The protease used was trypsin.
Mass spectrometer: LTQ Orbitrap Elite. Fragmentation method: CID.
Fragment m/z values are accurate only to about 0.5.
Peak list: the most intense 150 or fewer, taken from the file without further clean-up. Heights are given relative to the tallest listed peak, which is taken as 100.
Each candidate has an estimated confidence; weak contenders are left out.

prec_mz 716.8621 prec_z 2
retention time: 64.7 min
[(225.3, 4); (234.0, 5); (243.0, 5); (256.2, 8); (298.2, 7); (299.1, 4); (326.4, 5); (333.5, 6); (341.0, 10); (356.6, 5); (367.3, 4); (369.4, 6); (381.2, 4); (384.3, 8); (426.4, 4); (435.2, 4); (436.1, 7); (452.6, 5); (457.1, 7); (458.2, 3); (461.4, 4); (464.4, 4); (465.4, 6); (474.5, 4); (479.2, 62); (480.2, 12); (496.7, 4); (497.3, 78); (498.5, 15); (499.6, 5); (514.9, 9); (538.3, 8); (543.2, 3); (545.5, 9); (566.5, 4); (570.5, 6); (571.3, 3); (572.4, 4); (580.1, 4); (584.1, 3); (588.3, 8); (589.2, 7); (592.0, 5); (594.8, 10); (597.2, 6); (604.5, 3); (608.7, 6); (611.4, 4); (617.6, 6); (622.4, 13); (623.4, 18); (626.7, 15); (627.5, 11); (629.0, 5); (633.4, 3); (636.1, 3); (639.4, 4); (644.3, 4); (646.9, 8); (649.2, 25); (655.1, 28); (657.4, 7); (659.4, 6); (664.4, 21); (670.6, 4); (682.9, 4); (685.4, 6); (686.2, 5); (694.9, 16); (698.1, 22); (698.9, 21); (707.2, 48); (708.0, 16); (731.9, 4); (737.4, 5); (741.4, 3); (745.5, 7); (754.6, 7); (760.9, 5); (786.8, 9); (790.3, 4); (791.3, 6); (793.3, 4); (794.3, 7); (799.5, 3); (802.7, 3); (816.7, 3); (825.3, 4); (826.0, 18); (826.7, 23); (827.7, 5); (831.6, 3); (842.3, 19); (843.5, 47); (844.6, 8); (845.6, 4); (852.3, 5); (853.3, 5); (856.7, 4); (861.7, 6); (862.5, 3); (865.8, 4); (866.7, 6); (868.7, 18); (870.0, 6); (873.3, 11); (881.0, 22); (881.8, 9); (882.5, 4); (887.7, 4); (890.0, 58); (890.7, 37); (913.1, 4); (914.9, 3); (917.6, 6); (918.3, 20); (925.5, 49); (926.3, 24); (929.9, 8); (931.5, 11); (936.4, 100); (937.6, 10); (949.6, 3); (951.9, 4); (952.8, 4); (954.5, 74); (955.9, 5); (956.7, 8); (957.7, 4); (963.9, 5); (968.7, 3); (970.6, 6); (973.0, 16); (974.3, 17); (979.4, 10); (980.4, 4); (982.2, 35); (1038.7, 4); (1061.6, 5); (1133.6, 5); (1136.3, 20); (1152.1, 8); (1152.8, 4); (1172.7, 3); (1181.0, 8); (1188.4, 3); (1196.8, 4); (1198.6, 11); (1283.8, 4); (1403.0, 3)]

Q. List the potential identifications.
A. LGVNLPC(cam)SLPFES
Confidence: 99%

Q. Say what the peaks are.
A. 479.2 is y_4; 936.4 is y_8; 384.3 is b_4; 497.3 is b_5; 954.5 is b_9; 1198.6 is b_11; 918.3 is y_8-H2O; 367.3 is b_4-NH3; 737.4 is b_7-NH3; 708.0 is p-H2O²⁺; 498.5 is b_5 M+1; 937.6 is y_8 M+1